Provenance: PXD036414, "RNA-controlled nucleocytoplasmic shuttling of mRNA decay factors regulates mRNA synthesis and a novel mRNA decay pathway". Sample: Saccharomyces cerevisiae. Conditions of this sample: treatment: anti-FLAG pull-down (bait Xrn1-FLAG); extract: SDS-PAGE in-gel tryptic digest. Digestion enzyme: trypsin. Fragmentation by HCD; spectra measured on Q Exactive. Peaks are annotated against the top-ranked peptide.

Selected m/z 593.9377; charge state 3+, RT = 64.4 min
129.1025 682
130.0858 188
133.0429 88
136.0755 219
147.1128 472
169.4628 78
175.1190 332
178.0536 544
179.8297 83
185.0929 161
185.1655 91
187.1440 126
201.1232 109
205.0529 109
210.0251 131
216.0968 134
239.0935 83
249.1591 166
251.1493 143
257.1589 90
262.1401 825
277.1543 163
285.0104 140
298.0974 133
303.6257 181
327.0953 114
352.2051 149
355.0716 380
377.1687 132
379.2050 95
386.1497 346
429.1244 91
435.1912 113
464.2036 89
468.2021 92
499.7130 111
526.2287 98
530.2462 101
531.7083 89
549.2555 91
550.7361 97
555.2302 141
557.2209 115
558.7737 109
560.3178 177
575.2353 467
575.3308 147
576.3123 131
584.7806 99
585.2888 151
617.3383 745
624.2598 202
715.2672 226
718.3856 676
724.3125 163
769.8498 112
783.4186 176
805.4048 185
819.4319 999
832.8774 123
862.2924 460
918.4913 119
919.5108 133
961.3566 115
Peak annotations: 175.1190 y(1) | 560.3178 y(5) | 617.3383 y(6) | 718.3856 y(7) | 819.4319 y(8) | 918.4913 y(9) | 298.0974 b(2) | 468.2021 b(4) | 555.2302 b(5) | 715.2672 b(6) | 862.2924 b(7) | 961.3566 b(8) | 531.7083 b(9)(2+) | 216.0968 internal TGG | 133.0429 imm(C(cam))
First choice: HC(cam)GISC(cam)M(ox)VTTGGTNLR (0.99)
Modifications: carbamidomethylation on C2, carbamidomethylation on C6 and oxidation on M7
Theoretical neutral mass: 1778.7862 Da
Error: +2.8 ppm
Share of listed intensity explained: 33%
Bond coverage: 10 of 15
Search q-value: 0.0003
Protein: ATP-dependent RNA helicase DHH1 (DHH1, P39517)
Position in protein: 140-155